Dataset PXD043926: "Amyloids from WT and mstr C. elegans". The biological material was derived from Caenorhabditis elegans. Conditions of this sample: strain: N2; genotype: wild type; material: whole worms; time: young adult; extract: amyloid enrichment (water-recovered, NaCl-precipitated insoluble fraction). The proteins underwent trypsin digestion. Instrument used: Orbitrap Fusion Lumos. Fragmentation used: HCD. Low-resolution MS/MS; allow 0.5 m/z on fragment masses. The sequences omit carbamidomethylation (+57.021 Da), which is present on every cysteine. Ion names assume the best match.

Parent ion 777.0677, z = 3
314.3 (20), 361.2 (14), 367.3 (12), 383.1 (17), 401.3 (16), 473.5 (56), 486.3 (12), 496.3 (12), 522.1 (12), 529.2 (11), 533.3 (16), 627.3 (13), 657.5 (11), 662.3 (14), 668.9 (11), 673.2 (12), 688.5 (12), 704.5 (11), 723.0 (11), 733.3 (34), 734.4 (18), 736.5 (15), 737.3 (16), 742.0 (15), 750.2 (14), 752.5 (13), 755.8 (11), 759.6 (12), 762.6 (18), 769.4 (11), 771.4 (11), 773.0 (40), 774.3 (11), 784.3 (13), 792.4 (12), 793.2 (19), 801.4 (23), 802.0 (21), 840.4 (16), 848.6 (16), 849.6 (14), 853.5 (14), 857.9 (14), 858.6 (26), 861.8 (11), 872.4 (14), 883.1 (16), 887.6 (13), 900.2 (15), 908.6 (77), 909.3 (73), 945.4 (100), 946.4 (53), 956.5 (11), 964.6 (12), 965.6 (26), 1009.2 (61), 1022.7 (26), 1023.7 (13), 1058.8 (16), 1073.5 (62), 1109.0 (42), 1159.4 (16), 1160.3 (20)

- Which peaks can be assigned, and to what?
  314.3 b3; 361.2 y3; 401.3 b4; 473.5 y9^2; 496.3 b5-H2O; 533.3 y5; 662.3 y6; 733.3 y7; 734.4 y7 iso1; 737.3 y14^2; 771.4 parent-H2O^3; 801.4 y15^2; 848.6 y8; 908.6 y17^2; 945.4 y9; 946.4 y9 iso1; 1073.5 y20^2; 1109.0 y21^2; 1159.4 y11

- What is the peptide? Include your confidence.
  1) LAESITIEQGKTLPDAEGDVSR (99%)